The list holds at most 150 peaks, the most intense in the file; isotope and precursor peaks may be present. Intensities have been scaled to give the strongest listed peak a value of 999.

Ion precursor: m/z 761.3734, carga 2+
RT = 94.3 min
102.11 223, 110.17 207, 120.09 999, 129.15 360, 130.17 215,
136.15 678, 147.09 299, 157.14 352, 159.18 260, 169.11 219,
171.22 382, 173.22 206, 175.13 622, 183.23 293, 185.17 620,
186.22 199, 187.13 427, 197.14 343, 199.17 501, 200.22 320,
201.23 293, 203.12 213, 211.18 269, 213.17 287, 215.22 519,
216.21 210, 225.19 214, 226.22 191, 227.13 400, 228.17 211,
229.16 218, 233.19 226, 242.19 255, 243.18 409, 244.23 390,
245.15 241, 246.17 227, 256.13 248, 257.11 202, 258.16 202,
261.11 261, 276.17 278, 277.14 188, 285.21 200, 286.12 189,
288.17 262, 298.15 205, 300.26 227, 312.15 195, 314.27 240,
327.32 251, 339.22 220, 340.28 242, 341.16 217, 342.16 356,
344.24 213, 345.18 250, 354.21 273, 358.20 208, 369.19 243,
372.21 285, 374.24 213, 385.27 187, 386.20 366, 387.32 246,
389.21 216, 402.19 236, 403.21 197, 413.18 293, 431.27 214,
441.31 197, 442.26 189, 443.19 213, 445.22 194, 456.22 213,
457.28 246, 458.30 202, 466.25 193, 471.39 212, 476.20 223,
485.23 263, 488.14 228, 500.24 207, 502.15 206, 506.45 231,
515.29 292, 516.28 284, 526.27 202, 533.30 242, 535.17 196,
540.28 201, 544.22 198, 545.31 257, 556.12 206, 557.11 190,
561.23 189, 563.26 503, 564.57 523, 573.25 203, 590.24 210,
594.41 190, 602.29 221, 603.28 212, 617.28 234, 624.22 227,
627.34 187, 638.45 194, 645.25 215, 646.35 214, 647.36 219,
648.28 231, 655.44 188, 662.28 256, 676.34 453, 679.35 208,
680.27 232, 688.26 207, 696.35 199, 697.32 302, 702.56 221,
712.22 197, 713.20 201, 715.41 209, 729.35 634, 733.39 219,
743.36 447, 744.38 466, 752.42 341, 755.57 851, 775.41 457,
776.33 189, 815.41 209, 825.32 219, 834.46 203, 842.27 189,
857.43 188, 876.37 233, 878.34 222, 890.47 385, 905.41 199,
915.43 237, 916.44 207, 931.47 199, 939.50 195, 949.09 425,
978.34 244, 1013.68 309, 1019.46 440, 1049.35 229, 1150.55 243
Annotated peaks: 175.13: y1, 276.17: y2, 389.21: y3, 476.20: y4, 563.26: y5, 676.34: y6, 775.41: y7, 890.47: y8, 1019.46: y9, 1150.55: y10, 697.32: y12++, 243.18: b2, 157.14: y1-H2O, 354.21: b3-H2O, 485.23: b4-H2O, 215.22: a2, 372.21: b3 or y3-NH3, 752.42: parent-H2O++, 776.33: y7 isotope
Candidates, best first:
- ELEMEDVISSLTR	0.99
Modifications: none; Mass error: -4.6 ppm; Bonds covered: 12 of 12; Order not fixed by the main ion series: none

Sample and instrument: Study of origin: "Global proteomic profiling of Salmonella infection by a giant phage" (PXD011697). The sample derives from Salmonella phage SPN3US. The sample: material: cells; medium: M9CA medium with glucose. The sample was digested using trypsin. The instrument was Orbitrap Fusion Lumos. MS2 resolution: low (0.5 m/z tolerance).